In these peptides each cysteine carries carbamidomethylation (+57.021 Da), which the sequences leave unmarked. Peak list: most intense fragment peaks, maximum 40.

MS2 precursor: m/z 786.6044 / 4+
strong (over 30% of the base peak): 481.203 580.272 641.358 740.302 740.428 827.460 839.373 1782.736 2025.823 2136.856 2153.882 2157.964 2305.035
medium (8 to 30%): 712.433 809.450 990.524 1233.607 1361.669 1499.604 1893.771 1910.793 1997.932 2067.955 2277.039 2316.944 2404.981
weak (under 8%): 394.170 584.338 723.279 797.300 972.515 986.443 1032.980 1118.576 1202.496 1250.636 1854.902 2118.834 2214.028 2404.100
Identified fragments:
394.17  y3 +CSK
481.20  y4 +S
580.27  y5 +V
740.30  y6 +C
839.37  y7 +V
986.44  y8 +F
1499.60  y12
1782.74  y14 +PW
1910.79  y15 +Q
2025.82  y16 +D
2153.88  y17 +Q
2316.94  y18 +Y
1202.50  y19++ +S
584.34  b6
641.36  b7 +G
740.43  b8 +V
827.46  b9 +S
990.52  b10 +Y
1118.58  b11 +Q
1233.61  b12 +D
1361.67  b13 +Q
1997.93  b18
2157.96  b19 +C
2305.04  b20 +F
2404.10  b21 +V
723.28  y6-NH3
1893.77  y15-NH3
2136.86  y17-NH3
809.45  b9-H2O
972.52  b10-H2O
712.43  a8
2277.04  a20
797.30  internal PWHSEC
Putative peptide: KPITSGGVSYQDQPWHSECFVCVSCSK 99%
Mods: only the fixed ones
Molecular formula: C135H203N37O44S3
Share of listed intensity explained: 93%
Backbone bonds with an ion: 16 of 26
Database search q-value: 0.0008
Source protein: Four and a half LIM domains 4 (Fhl4, Q8CDC8)
Organism: Mus musculus
Precursor neutral mass: 3142.388 Da
Order not fixed by the main ion series: K1-G6, P14-W15, H16-E18, C25-K27

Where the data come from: The sample originates from Mus musculus. Sample conditions: material: sperm from caudal epididymis; time: 8 weeks old; multiplexed genotypes: Tmem232 knockout and wild type. Protease: trypsin. Instrument of acquisition: timsTOF Pro. Charge deconvolution was applied to those fragments whose charge was readable.